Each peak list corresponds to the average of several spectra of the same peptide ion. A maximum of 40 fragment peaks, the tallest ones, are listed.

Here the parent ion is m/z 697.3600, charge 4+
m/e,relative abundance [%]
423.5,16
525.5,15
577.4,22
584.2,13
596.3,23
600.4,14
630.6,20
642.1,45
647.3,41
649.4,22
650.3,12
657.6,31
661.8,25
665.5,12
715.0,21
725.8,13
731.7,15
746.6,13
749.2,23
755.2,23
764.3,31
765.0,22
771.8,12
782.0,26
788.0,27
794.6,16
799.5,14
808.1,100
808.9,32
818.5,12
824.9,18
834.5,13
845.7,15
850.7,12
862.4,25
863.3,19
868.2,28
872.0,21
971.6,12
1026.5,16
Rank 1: AIIQVASVDFQSVDC(cam)HGNPVIEFLK
P(correct): 99%
Alternative assignments: none
Modifications: carbamidomethylation on C15
Molecular formula: C125H196N32O38S
Theoretical neutral mass: 2785.4109 Da
Backbone bonds with an ion: 10 of 24
Residues whose order the peaks leave open: A1-I2, I3-A6, S7-F10, H16-N18, P19-V20, I21-K25
Ions assigned:
649.4	y5
577.4	y10^2
657.6	y11^2
715.0	y12^2
764.3	y13^2
808.1	y14^2
872.0	y15^2
868.2	y23^3
596.3	b6
971.6	b18^2
1026.5	b10-18
630.6	b12^2 or y16^3
650.3	y5+i

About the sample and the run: Material from Schizosaccharomyces pombe was analysed. Method used for fragmentation: CID. The fragment scans are low resolution (about ±0.5 m/z).